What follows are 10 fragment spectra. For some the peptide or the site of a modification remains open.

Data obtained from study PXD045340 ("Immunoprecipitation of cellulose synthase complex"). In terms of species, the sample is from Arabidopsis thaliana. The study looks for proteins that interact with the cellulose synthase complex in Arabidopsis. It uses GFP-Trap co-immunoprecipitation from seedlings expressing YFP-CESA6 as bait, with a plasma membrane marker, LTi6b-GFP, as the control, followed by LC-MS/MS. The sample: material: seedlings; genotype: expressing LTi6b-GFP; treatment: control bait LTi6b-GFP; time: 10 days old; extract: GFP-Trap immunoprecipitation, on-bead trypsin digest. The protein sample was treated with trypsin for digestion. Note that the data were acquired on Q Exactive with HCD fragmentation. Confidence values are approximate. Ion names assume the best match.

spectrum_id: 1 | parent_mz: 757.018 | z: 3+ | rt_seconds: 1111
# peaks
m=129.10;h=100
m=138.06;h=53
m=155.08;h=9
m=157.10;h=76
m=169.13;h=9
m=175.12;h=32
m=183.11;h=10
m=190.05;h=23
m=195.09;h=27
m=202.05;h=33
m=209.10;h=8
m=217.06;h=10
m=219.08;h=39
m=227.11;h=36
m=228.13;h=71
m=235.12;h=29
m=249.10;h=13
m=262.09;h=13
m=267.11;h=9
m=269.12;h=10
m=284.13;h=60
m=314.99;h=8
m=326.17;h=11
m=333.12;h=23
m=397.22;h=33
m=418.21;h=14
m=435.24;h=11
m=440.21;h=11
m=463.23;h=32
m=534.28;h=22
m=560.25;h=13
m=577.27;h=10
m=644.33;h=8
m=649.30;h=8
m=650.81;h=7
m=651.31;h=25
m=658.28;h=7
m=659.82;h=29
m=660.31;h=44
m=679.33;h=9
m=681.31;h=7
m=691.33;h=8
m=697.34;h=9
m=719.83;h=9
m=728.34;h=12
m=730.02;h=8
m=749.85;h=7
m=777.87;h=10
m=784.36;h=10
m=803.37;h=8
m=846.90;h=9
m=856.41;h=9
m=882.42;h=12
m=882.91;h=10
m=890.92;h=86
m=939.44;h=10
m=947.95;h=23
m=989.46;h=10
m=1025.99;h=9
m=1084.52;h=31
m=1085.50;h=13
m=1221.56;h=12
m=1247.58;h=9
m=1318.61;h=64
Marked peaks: 129.10 = a2 | 157.10 = b2 | 195.09 = internal-HG | 209.10 = y2-H2O | 219.08 = internal-AM(+15.99) | 227.11 = y2 | 228.13 = b3 | 235.12 = internal-HP | 249.10 = internal-EH-H2O | 262.09 = internal-M(+15.99)N | 267.11 = internal-EH | 284.13 = y3 | 326.17 = internal-PVE | 333.12 = internal-AM(+15.99)N | 397.22 = y4 | 440.21 = internal-NPVE | 463.23 = internal-PVEH | 534.28 = y5 | 651.31 = y13-NH3²⁺ | 659.82 = y13²⁺ | 660.31 = y13²⁺+i | 681.31 = y19³⁺ | 697.34 = internal-PVEHPH | 719.83 = y14-NH3²⁺ | 728.34 = y14²⁺ | 784.36 = y15-NH3²⁺ | 882.42 = y17-NH3²⁺ | 890.92 = y17²⁺ | 939.44 = y18-NH3²⁺ | 947.95 = y18²⁺ | 1084.52 = y11 | 1221.56 = y12 | 1318.61 = y13
Possible sequences:
1. GVAM(+15.99)NPVEHPHGGGNHQHIGHA (confidence 0.99)
Modified residues: oxidation on M4
Calculated monoisotopic mass: 2268.0355 Da
Measured neutral mass: 2268.032 Da
Order taken from the database: G1-V2, P6-E8, G12-Q17, H21-A22

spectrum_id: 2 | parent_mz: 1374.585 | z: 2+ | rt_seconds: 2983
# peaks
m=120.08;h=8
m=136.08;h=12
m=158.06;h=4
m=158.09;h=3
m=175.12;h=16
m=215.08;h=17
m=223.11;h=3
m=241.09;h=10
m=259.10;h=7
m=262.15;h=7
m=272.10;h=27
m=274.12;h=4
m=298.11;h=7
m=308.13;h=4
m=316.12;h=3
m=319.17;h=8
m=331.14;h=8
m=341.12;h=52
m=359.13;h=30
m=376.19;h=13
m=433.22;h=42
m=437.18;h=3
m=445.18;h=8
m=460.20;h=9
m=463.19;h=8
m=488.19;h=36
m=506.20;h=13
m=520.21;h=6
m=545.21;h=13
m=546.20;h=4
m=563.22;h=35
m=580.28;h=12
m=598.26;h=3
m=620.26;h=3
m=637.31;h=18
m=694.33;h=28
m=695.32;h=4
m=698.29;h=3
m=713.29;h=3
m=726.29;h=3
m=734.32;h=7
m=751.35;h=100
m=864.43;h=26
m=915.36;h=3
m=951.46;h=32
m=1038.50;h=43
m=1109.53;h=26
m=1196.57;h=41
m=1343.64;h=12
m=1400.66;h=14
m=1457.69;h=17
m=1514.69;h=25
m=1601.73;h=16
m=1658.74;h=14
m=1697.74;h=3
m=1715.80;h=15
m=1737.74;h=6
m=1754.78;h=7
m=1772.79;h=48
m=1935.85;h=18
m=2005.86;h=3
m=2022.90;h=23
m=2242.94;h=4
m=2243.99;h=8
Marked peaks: 120.08 = immonium F | 136.08 = immonium Y | 158.06 = b2 | 158.09 = y1-NH3 | 175.12 = y1 | 215.08 = b3 | 259.10 = internal-GGGS | 262.15 = y2 | 272.10 = b4 | 308.13 = internal-GYS | 319.17 = y3 | 331.14 = a5 | 341.12 = b5-H2O | 359.13 = b5 | 376.19 = y4 | 433.22 = y5 | 488.19 = b6-H2O | 506.20 = b6 | 545.21 = b7-H2O | 563.22 = b7 | 580.28 = y6 | 637.31 = y7 | 694.33 = y8 | 698.29 = a8 | 726.29 = b8 | 734.32 = y9-NH3 | 751.35 = y9 | 864.43 = y10 | 951.46 = y11 | 1038.50 = y12 | 1109.53 = y13 | 1196.57 = y14 | 1343.64 = y15 | 1400.66 = y16 | 1457.69 = y17 | 1514.69 = y18 | 1601.73 = y19 | 1658.74 = y20 | 1754.78 = y22-H2O | 1772.79 = y22 | 1935.85 = y23 | 2005.86 = y24-NH3 | 2022.90 = y24
Possible sequences:
1. (+43.01)-GGGGSFGYSYGGGSGGGFSASSLGGGFGGGSR (confidence 0.85)
Modified residues: carbamylation on the N-terminus
Calculated monoisotopic mass: 2747.1596 Da
Measured neutral mass: 2747.155 Da
Order taken from the database: G1-G2

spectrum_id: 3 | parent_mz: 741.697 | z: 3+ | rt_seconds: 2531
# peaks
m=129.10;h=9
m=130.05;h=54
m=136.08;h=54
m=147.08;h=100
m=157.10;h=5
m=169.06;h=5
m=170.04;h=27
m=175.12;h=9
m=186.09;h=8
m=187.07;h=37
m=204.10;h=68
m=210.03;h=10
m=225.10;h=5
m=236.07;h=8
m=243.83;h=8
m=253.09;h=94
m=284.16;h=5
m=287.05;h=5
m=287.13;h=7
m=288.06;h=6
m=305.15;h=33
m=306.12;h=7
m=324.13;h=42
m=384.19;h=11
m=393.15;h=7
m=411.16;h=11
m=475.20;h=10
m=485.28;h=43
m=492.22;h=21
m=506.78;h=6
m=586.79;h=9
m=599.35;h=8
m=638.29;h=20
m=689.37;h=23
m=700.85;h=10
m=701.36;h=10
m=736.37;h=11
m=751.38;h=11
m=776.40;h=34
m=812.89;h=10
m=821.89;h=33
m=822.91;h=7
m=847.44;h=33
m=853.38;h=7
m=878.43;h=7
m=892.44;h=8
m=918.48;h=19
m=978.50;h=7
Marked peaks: 130.05 = y1-NH3 | 136.08 = immonium Y | 147.08 = y1 | 186.09 = y2-H2O | 187.07 = y2-NH3 | 204.10 = y2 | 225.10 = a2 | 253.09 = b2 | 287.13 = y3-H2O | 305.15 = y3 | 306.12 = b3-H2O | 324.13 = b3 | 393.15 = b4-H2O | 411.16 = b4 | 492.22 = b5-H2O | 586.79 = b11²⁺ | 638.29 = b6 | 700.85 = b13²⁺ | 701.36 = b13²⁺+i | 736.37 = b14²⁺ | 751.38 = b7 | 812.89 = b16-H2O²⁺ | 821.89 = b16²⁺ | 878.43 = b17²⁺ | 978.50 = b9
Possible sequences:
1. DHASVQLNIGHLDANGLYTGQ (confidence 0.99)
Modified residues: none
Calculated monoisotopic mass: 2222.0716 Da
Measured neutral mass: 2222.069 Da
Order taken from the database: D1-H2, V5-Q6, N8-I9, G10-H11, L12-D13, N15-G16

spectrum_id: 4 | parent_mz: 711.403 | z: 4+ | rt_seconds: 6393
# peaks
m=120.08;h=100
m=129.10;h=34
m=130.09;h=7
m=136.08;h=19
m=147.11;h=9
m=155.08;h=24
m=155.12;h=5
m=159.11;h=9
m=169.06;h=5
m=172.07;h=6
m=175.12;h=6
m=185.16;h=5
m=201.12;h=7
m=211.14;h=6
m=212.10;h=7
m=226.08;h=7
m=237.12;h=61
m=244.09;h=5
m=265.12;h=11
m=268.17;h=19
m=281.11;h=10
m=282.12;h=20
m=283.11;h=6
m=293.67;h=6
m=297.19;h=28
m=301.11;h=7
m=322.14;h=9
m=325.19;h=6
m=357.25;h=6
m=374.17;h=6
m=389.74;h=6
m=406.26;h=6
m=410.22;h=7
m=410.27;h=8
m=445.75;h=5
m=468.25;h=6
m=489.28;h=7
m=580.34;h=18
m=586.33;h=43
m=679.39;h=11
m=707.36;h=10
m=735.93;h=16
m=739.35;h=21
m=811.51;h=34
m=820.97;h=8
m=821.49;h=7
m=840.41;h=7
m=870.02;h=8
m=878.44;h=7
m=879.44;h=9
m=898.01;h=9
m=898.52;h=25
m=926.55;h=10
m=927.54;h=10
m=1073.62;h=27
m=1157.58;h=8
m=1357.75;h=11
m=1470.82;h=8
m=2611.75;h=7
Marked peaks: 120.08 = immonium F | 129.10 = y1-H2O | 130.09 = y1-NH3 | 147.11 = y1 | 212.10 = internal-GPG | 268.17 = internal-LGP | 282.12 = b2 | 325.19 = internal-LGPG | 357.25 = y3 | 406.26 = y7²⁺ | 410.22 = b3 | 468.25 = b8²⁺ | 679.39 = y12²⁺ | 735.93 = y13²⁺ | 811.51 = y7 | 820.97 = y15²⁺ | 898.01 = y17²⁺ | 926.55 = y8 | 1073.62 = y9 | 1357.75 = y12 | 1470.82 = y13
Possible sequences:
1. (+43.01)-THKPLSVELGPGILGNIFDGIQRPLK (confidence 0.35)
Measured neutral mass: 2841.583 Da

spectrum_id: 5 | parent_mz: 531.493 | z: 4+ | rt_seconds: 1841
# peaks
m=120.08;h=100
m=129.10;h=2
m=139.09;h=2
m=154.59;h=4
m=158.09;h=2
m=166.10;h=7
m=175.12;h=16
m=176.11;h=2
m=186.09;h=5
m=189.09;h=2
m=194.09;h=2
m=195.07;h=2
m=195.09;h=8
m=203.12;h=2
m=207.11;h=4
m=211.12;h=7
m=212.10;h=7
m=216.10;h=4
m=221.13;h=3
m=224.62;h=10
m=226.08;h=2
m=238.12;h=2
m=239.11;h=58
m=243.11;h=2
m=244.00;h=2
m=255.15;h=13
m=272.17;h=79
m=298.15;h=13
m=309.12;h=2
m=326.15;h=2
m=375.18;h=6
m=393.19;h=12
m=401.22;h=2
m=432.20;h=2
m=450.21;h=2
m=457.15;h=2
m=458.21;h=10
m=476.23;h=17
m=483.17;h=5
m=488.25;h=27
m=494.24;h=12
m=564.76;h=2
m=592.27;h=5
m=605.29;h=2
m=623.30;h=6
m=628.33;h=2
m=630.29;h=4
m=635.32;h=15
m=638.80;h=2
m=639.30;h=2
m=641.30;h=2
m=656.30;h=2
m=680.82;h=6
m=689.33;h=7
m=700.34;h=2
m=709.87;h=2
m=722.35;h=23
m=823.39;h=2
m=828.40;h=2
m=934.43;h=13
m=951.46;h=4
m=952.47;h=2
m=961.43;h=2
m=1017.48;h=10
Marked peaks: 120.08 = immonium F | 158.09 = y1-NH3 | 175.12 = y1 | 189.09 = internal-TS | 211.12 = a2 | 216.10 = internal-TN | 239.11 = b2 | 243.11 = internal-NQ | 255.15 = y2-NH3 | 272.17 = y2 | 375.18 = b4-H2O | 393.19 = b4 | 401.22 = y3 | 476.23 = y8²⁺ | 488.25 = y4 | 494.24 = b5 | 623.30 = b6-H2O | 635.32 = y5 | 641.30 = b6 | 722.35 = y6 | 823.39 = y7 | 934.43 = y8-NH3 | 951.46 = y8
Possible sequences:
1. HTPGTFTNQM(+57.02)QTSFSEPR (confidence 0.25)
Measured neutral mass: 2121.943 Da

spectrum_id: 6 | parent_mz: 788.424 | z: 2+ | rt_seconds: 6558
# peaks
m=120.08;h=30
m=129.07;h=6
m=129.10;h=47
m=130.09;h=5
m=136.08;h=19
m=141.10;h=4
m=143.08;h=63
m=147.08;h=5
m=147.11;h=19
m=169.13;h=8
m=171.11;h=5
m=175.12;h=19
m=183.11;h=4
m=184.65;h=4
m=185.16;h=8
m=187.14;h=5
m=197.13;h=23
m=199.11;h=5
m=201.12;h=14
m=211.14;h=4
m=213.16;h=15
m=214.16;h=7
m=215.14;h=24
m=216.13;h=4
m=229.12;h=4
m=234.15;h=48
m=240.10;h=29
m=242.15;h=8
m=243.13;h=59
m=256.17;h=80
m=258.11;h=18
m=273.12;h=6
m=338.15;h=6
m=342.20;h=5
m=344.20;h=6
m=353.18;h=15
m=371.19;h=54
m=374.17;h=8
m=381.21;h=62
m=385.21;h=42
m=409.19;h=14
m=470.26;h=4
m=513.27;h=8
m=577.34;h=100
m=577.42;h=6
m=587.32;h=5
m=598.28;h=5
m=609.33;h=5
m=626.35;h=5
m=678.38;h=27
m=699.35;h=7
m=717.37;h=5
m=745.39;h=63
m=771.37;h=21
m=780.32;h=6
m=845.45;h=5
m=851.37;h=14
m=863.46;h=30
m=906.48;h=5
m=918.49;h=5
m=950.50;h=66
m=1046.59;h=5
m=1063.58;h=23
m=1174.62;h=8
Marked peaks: 120.08 = immonium F | 129.10 = y1-H2O | 130.09 = y1-NH3 | 143.08 = b1 | 147.11 = y1 | 169.13 = internal-PV-CO | 171.11 = internal-TP-CO | 183.11 = internal-LS-H2O | 197.13 = internal-PV | 199.11 = internal-TP | 201.12 = internal-LS | 214.16 = internal-QL-CO | 215.14 = internal-LE-CO | 216.13 = y2-H2O | 234.15 = y2 | 240.10 = internal-EQ-H2O | 242.15 = internal-QL | 243.13 = internal-LE | 256.17 = b2 | 258.11 = internal-EQ | 273.12 = internal-SGQ | 344.20 = internal-PVF | 353.18 = internal-LEQ-H2O | 371.19 = internal-LEQ | 374.17 = internal-SGQT | 381.21 = y3 | 385.21 = b3 | 513.27 = b4 | 577.34 = y5 | 587.32 = y11-H2O²⁺ | 609.33 = b5-NH3 | 626.35 = b5 | 678.38 = y6 | 845.45 = y8-H2O | 863.46 = y8 | 950.50 = y9 | 1063.58 = y10 | 1174.62 = y11-NH3
Possible sequences:
1. (+43.01)-VLEQLSGQTPVFSK (confidence 0.90)
Modified residues: carbamylation on the N-terminus
Calculated monoisotopic mass: 1574.8304 Da
Measured neutral mass: 1574.833 Da
Order taken from the database: G7-Q8, P10-V11

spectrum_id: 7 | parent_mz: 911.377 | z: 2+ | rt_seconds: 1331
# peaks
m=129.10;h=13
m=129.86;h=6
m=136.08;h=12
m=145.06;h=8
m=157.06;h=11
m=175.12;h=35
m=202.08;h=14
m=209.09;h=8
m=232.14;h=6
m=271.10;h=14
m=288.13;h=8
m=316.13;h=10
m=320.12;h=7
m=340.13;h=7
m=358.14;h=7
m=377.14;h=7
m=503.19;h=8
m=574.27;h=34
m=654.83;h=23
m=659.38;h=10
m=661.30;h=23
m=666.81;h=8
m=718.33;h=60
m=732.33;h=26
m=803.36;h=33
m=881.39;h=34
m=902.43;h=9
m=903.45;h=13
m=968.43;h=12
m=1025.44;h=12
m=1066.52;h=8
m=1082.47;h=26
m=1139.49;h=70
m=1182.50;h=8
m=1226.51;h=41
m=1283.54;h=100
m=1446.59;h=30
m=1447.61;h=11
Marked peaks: 136.08 = immonium Y | 145.06 = b2 | 175.12 = y1 | 202.08 = b3 | 232.14 = y2 | 271.10 = b4-H2O | 358.14 = b5-H2O | 574.27 = y8 | 661.30 = y9 | 718.33 = y10 | 881.39 = y11 | 968.43 = y12 | 1025.44 = y13 | 1082.47 = y14 | 1139.49 = y15 | 1226.51 = y16 | 1283.54 = y17 | 1446.59 = y18
Possible sequences:
1. SGGSSYGSGGGSYGSGGGGGGGR (confidence 0.99)
Modified residues: none
Calculated monoisotopic mass: 1820.7310 Da
Measured neutral mass: 1820.739 Da
Order taken from the database: S1-G2

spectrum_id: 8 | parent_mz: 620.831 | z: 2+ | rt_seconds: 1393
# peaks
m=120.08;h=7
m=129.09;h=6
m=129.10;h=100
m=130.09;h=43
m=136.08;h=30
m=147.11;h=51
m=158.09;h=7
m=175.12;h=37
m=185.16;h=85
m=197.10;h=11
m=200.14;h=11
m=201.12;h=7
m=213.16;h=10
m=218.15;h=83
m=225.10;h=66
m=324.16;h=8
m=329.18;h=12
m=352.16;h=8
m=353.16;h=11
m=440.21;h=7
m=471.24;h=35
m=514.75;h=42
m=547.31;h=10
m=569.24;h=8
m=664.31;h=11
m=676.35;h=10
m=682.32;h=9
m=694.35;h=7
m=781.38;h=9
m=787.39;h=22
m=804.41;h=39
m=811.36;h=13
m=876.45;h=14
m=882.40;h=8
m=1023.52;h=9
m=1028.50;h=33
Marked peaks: 129.10 = y1-H2O | 130.09 = y1-NH3 | 147.11 = y1 | 185.16 = a2 | 197.10 = internal-SH-CO | 200.14 = y2-H2O | 201.12 = y2-NH3 | 213.16 = b2 | 218.15 = y2 | 225.10 = internal-SH | 324.16 = internal-VSH | 329.18 = y3-H2O | 353.16 = internal-SHQ | 471.24 = y8²⁺ | 514.75 = y9²⁺ | 547.31 = y5 | 676.35 = y6 | 694.35 = b6 | 781.38 = b7 | 787.39 = y7-NH3 | 804.41 = y7 | 876.45 = b8-H2O | 1023.52 = b9 | 1028.50 = y9
Possible sequences:
1. LVSHQESLEAK (confidence 0.99)
Modified residues: none
Calculated monoisotopic mass: 1239.6459 Da
Measured neutral mass: 1239.647 Da
Order taken from the database: L1-V2, L8-E9

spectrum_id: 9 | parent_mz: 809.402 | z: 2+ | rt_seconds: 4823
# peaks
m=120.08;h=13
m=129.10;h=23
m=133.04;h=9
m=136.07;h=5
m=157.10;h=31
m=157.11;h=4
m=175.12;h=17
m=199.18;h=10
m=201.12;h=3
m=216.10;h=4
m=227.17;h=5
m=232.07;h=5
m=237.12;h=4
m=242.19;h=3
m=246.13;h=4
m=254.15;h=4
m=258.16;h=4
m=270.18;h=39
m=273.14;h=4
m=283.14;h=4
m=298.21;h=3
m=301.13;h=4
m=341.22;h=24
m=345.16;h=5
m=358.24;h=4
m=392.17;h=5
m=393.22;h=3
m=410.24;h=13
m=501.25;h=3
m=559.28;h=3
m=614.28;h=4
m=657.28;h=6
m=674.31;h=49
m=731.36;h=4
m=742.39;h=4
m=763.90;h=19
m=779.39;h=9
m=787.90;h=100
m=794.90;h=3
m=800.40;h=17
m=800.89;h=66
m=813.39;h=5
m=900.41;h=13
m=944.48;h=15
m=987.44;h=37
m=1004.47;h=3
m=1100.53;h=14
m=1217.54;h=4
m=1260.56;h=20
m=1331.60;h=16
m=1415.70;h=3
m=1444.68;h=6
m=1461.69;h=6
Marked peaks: 129.10 = a1 | 133.04 = immonium C(cam) | 157.10 = b1 | 157.11 = y1-H2O | 175.12 = y1 | 201.12 = internal-IS | 232.07 = internal-AC(+57.02) | 242.19 = a2 | 270.18 = b2 | 283.14 = internal-PGQ | 341.22 = b3 | 345.16 = internal-LAC(+57.02) | 392.17 = y3 | 501.25 = b4 | 559.28 = y10²⁺ | 657.28 = y6-NH3 | 674.31 = y6 | 731.36 = y13²⁺ | 800.40 = p-H2O²⁺ | 800.89 = p-NH3²⁺ | 813.39 = y7-NH3 | 900.41 = y8-NH3 | 944.48 = b8 | 987.44 = y9-NH3 | 1004.47 = y9 | 1100.53 = y10-NH3 | 1260.56 = y11-NH3 | 1331.60 = y12-NH3 | 1444.68 = y13-NH3 | 1461.69 = y13
Possible sequences:
1. (+43.01)-LLAC(+57.02)ISSRPGQC(+57.02)GR (confidence 0.90)
Modified residues: carbamylation on the N-terminus, carbamidomethylation on C4 and carbamidomethylation on C12
Calculated monoisotopic mass: 1616.7875 Da
Measured neutral mass: 1616.789 Da
Order taken from the database: S6-R8, P9-Q11, C12-G13

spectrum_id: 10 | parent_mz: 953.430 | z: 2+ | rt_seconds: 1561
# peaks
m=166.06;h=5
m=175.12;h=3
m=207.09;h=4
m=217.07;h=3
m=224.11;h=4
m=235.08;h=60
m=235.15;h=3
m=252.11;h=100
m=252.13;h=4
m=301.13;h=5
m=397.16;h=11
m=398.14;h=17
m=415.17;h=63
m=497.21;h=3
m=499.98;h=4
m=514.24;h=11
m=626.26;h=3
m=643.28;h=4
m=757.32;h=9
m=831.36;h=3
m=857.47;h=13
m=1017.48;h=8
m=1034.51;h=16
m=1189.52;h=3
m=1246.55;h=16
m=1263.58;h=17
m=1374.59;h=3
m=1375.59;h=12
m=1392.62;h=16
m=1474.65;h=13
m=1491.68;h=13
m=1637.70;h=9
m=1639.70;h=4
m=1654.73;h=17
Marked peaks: 224.11 = a2 | 235.08 = b2-NH3 | 252.11 = b2 | 301.13 = internal-HY | 397.16 = b3-H2O | 398.14 = b3-NH3 | 415.17 = b3 | 497.21 = b4-NH3 | 514.24 = b4 | 626.26 = b5-NH3 | 643.28 = b5 | 757.32 = b7 | 1017.48 = y9-NH3 | 1034.51 = y9 | 1189.52 = y11-NH3 | 1246.55 = y12-NH3 | 1263.58 = y12 | 1374.59 = y13-H2O | 1375.59 = y13-NH3 | 1392.62 = y13 | 1474.65 = y14-NH3 | 1491.68 = y14 | 1637.70 = y15-NH3 | 1654.73 = y15
Possible sequences:
1. NHYVEGGDAGNRENFIN (confidence 0.90)
Modified residues: none
Calculated monoisotopic mass: 1904.8402 Da
Measured neutral mass: 1904.845 Da
Order taken from the database: N1-H2, A9-N17